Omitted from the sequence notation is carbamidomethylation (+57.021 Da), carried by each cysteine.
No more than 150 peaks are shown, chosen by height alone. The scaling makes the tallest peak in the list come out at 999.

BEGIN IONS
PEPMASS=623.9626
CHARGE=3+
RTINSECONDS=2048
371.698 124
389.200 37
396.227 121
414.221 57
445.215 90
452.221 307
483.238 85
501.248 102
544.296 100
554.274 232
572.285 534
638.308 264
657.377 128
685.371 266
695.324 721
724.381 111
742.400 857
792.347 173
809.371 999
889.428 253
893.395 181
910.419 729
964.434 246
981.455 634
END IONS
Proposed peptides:
1. HLYSAIGM[Oxidation]ATNGWYNR (confidence 99%)
Modified residues: oxidation on M8
Elemental formula: C83H120N24O24S
Calculated monoisotopic mass: 1868.8628 Da
Precursor error: +1.7 ppm
Share of listed intensity explained: 96%
Bond coverage: 11 of 15
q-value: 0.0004
Protein match: PsbP domain-containing protein 3, chloroplastic (PPD3, Q9S720)
Residues: 202-217
Neutral mass: 1868.866 Da
Residues whose order the peaks leave open: H1-Y3, Y14-R16
Explained peaks: 371.70 is b(7)++; 414.22 is b(3); 445.22 is b(8)++; 452.22 is y(3); 483.24 is b(4)-H2O; 501.25 is b(4); 554.27 is b(5)-H2O; 572.29 is b(5); 638.31 is y(4); 657.38 is a(6); 685.37 is b(6); 695.32 is y(5); 724.38 is b(7)-H2O; 742.40 is b(7); 792.35 is y(6)-NH3; 809.37 is y(6); 889.43 is b(8); 893.40 is y(7)-NH3; 910.42 is y(7); 964.43 is y(8)-NH3; 981.46 is y(8)

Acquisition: The sample under study is from Arabidopsis thaliana. Conditions of this sample: strain: Col-0; time: 2.5 weeks growth; medium: soil, 16 hour photoperiod. Proteolysis: trypsin. Which instrument? Q Exactive.